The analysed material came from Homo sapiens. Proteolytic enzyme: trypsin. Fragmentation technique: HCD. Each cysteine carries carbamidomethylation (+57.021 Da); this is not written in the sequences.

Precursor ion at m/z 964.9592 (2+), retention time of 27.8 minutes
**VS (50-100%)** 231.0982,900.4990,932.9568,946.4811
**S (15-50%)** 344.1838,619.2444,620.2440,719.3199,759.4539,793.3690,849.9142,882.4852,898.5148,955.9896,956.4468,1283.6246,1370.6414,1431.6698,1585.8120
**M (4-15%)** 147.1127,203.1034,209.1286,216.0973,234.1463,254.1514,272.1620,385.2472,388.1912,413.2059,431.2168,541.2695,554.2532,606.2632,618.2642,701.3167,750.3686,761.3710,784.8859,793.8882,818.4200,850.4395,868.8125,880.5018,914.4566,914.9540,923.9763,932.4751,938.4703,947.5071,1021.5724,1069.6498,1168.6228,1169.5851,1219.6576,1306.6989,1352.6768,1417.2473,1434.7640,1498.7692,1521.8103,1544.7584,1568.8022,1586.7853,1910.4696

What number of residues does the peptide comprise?
It contains 16 residues.

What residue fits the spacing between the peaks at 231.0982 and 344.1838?
The two peaks differ by 113.0856; this matches leucine or isoleucine (L/I), residue mass 113.0841.

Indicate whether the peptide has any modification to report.
Affirmative: oxidation on M8.

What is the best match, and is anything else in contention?
TELSQSDM[Oxidation]FDQRLQSK 99%

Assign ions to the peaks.
932.9568,prec-CH4SO^2
231.0982,b2
849.9142,y14^2
1370.6414,y11
759.4539,y6
956.4468,prec-NH3^2
344.1838,b3
793.3690,y13^2
1283.6246,y10
203.1034,a2
761.3710,y13-CH4SO^2
234.1463,y2
413.2059,b4-H2O
431.2168,b4
147.1127,y1
541.2695,b5-H2O

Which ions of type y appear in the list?
y1, y2, y6, y10, y11, y13 and y14.

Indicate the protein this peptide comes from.
Eukaryotic peptide chain release factor subunit 1 (ETF1, P62495), residues 234 to 249.